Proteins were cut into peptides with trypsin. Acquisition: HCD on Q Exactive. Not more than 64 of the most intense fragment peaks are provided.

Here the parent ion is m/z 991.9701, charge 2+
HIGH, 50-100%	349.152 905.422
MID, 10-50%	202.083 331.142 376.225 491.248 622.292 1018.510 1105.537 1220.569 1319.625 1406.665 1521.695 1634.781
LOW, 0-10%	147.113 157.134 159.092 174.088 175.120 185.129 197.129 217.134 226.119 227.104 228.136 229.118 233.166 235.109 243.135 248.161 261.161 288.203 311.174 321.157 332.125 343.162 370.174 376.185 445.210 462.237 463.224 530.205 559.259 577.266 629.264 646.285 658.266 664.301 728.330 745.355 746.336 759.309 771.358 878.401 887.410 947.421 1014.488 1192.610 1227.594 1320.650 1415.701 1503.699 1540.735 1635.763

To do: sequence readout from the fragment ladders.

The precursor's neutral mass is 1981.926 Da, given m/z 991.9701 and charge 2+.

Here is the y series, read from the C-terminus and starting from water plus a proton (19.018):
y1 147.113: +128.095 = K
y2 248.161: +101.048 = T
y 376.225: +128.064 = possibly Q, or A + G (order not shown)
y 491.248: +115.023 = D
y 622.292: +131.044 = M
y 905.422: +283.130 = possibly P + W (order not shown)
y 1018.510: +113.088 = L/I
y 1105.537: +87.027 = S
y 1220.569: +115.032 = D
y 1319.625: +99.056 = V
y 1406.665: +87.040 = S
y 1521.695: +115.030 = D
y 1634.781: +113.086 = L/I
What remains between the final y ion and the whole peptide (MH+)? 348.15 = an unassigned stretch

b ladder as read from the N-terminus, with a proton (1.007) as the base:
b2 202.083: +201.076 = possibly N + S (order not shown)
b3 349.152: +147.069 = F
b4 462.237: +113.085 = L/I
b5 577.266: +115.029 = D
b6 664.301: +87.035 = S
b8 878.401: +214.100 = possibly D + V (order not shown)

Putting the steps together: <gap 201.076>FLDSVDSL<gap 283.130>MD<gap 128.064>TK. This is not a full sequence. Read L as L or I.

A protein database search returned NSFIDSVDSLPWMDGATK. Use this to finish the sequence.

201.076 = NS (calculated 201.075)
283.130 = PW (calculated 283.132)
128.064 = GA (calculated 128.059)
Total: 1981.909 Da calculated, 1981.926 Da from the precursor.

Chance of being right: 99%
Ion assignments: 905.422 is y8, 349.152 is b3, 1220.569 is y11, 1521.695 is y14, 331.142 is b3-18, 202.083 is b2, 376.225 is y4, 1406.665 is y13, 1105.537 is y10, 491.248 is y5, 1634.781 is y15, 622.292 is y6, 1319.625 is y12, 1018.510 is y9, 321.157 is a3, 462.237 is b4, 233.166 is internal FI-28, 530.205 is internal PWMD, 248.161 is y2, 332.125 is b3-17, 887.410 is y8-18, 159.092 is W immonium, 174.088 is a2, 235.109 is internal SF, 463.224 is internal SFID, 147.113 is y1, 376.185 is internal FID, 745.355 is b7-18, 229.118 is internal ID, 664.301 is b6, 445.210 is b4-17, 947.421 is b9-18, 577.266 is b5, 646.285 is b6-18, 1503.699 is y14-18, 559.259 is b5-18, 261.161 is internal FI, 658.266 is internal PWMDGA, 878.401 is b8, 746.336 is b7-17